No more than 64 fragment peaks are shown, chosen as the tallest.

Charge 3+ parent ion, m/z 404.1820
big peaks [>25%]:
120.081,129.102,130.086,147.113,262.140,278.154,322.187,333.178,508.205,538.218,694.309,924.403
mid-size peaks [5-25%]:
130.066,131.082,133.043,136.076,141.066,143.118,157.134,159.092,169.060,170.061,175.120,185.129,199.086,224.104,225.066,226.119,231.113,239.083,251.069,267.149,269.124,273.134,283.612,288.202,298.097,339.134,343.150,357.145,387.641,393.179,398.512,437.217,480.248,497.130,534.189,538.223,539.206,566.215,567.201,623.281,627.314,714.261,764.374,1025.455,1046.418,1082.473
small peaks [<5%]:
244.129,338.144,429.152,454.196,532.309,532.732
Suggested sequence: QGTC[+57.0215]HFFAN[+0.9840]K, secure, 99%
Modifications: carbamidomethylation on C4 and deamidation on N9; Precursor error: +0.4 ppm; Matched intensity: 53%; Bond coverage: 9 of 9; Protein: Collagen alpha-4(IV) chain (COL4A4, P53420); Residues: 1638-1647; Measured neutral mass: 1209.524 Da; Order not shown by the fragments: none
Annotated peaks: {"120.081": "imm F", "129.102": "y1-H2O", "147.113": "y1", "130.086": "y1-NH3", "924.403": "y7", "333.178": "y3", "262.140": "y2", "764.374": "y6", "480.248": "y4", "627.314": "y5", "566.215": "b5-H2O", "567.201": "b5-NH3", "357.145": "b6-H2O 2+", "133.043": "imm C(cam)", "169.060": "b2-NH3", "1082.473": "y9", "1046.418": "b9-H2O", "298.097": "internal C[+57.0215]H", "1025.455": "y8", "269.124": "b3-H2O", "283.612": "b5-H2O 2+", "714.261": "b6-NH3", "532.732": "y9-H2O 2+", "454.196": "y7-NH3 2+", "429.152": "b4-H2O", "244.129": "y2-H2O"}

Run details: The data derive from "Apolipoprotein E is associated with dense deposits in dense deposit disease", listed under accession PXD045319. Sample source (organism): Homo sapiens. The protease here was trypsin.